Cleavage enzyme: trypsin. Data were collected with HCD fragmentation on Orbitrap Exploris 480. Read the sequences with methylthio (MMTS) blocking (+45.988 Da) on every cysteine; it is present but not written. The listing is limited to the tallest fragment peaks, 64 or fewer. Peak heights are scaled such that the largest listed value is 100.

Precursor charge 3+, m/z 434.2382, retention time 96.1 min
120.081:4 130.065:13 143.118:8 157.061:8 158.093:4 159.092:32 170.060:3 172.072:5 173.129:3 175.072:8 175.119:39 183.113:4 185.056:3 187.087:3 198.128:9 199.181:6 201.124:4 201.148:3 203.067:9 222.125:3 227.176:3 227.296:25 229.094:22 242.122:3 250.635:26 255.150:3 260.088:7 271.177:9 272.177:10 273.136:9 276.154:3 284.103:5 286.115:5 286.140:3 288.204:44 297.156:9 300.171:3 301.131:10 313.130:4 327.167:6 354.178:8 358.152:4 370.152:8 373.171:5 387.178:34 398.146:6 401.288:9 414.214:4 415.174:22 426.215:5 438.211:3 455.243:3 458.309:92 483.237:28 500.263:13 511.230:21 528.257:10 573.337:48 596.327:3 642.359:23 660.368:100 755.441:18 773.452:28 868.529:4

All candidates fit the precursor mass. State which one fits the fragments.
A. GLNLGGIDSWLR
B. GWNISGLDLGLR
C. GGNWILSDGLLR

C. Number of matched b and y ions: 2 for A, 5 for B and 11 for C.

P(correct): 99%
Peaks accounted for:
175.119: y1
288.204: y2
401.288: y3
201.148: y3²⁺
458.309: y4
573.337: y5
660.368: y6
773.452: y7
229.094: b3
415.174: b4
528.257: b5
158.093: y1-NH3
271.177: y2-NH3
642.359: y6-H2O
755.441: y7-H2O
868.529: y8-H2O
398.146: b4-NH3
511.230: b5-NH3
387.178: a4
500.263: a5
172.072: internal-GN
173.129: internal-LS-CO
175.072: internal-SD-CO
183.113: internal-LS-H2O
185.056: internal-SD-H2O
199.181: internal-IL-CO
201.124: internal-LS
203.067: internal-SD
227.176: internal-IL
260.088: internal-SDG
272.177: internal-WI-CO
273.136: internal-NW-CO
286.140: internal-DGL
300.171: internal-WI
301.131: internal-NW
358.152: internal-GNW
373.171: internal-LSDG
414.214: internal-NWI
159.092: Imm-W